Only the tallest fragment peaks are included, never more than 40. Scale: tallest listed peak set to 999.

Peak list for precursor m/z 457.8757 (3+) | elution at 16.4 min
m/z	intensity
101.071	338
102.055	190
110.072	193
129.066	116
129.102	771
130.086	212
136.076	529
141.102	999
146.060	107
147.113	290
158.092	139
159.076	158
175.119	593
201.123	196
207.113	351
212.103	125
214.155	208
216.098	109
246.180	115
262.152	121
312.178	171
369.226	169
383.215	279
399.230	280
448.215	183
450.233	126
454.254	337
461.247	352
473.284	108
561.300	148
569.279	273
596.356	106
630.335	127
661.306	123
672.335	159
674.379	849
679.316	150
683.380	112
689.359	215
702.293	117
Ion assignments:
  175.119 y1 +R
  312.178 y2 +H
  383.215 y3 +A
  454.254 y4 +A
  569.279 y5 +D
  702.293 b6
  158.092 y1-NH3
  110.072 Imm-H
Peptide call: KIDDDDTDAAHR
Probability correct: 99%
Theoretical neutral mass: 1370.6062 Da; Order not shown by the fragments: K1-D6

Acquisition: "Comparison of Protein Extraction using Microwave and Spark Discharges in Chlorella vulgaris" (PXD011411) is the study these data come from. The sample under study is from Chlorella vulgaris. Conditions of this sample: material: whole cells; treatment: spark discharge; extract: pellet; time: directly processed. The proteins had been digested by trypsin. Peptides were fragmented with HCD and the spectra were recorded on Q Exactive.